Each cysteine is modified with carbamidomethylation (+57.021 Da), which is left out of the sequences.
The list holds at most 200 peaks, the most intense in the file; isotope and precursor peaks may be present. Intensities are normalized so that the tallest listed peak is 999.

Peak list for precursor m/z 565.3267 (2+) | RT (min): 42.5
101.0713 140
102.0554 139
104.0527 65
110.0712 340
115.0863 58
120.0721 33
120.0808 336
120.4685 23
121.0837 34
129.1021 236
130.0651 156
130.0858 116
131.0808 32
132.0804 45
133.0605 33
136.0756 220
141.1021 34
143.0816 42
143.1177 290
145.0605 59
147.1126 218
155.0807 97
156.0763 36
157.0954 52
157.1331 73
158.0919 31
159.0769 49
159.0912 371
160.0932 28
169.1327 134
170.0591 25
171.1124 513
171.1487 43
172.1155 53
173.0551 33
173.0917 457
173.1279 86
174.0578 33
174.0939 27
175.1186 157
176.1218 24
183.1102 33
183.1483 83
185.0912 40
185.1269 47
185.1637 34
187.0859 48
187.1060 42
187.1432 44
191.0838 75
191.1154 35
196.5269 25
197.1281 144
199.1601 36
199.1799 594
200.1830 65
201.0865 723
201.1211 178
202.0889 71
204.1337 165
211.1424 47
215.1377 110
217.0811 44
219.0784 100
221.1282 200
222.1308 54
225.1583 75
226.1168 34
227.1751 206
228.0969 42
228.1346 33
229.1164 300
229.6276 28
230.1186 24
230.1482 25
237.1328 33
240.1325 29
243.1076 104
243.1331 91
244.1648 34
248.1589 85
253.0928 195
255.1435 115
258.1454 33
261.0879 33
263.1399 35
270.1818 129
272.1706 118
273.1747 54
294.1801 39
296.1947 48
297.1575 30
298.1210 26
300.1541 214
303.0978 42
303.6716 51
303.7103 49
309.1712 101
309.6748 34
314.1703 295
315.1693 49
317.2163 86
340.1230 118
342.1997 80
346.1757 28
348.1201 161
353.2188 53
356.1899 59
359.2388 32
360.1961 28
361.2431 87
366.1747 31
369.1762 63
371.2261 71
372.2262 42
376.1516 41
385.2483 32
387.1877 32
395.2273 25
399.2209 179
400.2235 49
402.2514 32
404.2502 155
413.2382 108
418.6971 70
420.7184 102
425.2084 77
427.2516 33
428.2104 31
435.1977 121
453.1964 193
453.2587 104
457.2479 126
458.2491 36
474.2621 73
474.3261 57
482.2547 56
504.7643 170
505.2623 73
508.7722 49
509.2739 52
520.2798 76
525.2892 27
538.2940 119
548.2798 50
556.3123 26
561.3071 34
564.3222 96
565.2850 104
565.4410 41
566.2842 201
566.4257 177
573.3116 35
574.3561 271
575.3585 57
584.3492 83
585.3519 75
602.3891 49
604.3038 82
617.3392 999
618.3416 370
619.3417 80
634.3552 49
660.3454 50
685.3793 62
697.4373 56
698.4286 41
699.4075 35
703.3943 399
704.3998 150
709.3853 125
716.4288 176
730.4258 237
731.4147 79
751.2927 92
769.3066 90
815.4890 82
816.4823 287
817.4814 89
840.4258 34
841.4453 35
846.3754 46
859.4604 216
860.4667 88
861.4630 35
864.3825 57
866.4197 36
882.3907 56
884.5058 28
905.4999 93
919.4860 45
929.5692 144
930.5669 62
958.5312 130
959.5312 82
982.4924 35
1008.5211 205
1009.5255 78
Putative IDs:
1) AELLEGLSIGK | 0.99
Calculated monoisotopic mass: 1128.6390 Da | Matched intensity: 23% | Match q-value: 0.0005 | Precursor neutral mass: 1128.639 Da | Residues the ladder does not order: A1-E2, G6-L7
Fragment matches:
imm. E 102.06
y1-H2O 129.10
y1-NH3 130.09
y1 147.11
a2 173.09
a2 isotope 174.09
y2-NH3 187.11
b2 201.09
b2 isotope 202.09
y2 204.13
internal-GLS-H2O 240.13
internal-GLS 258.15
internal-LEG 300.15
b3 314.17
y3 317.22
internal-GLSI 371.23
internal-EGLS 387.19
y4 404.25
internal-LLEG 413.24
b4 427.25
y6 574.36
y6 isotope 575.36
y7-H2O 685.38
y7 703.39
y7 isotope 704.40
y8 816.48
y8 isotope 817.48
y9 929.57
y9 isotope 930.57

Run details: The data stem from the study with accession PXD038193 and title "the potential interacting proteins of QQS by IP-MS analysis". Organism of origin: Arabidopsis thaliana. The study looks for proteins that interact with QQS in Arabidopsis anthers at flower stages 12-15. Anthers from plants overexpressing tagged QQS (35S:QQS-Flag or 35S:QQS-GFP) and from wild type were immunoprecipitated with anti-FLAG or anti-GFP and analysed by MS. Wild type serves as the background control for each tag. The sample: material: anthers; time: flower stage 12-15; genotype: QQS overexpression (35S:QQS-Flag); extract: anti-FLAG immunoprecipitation. The enzyme used for digestion was trypsin. Spectra were recorded on LTQ using HCD fragmentation.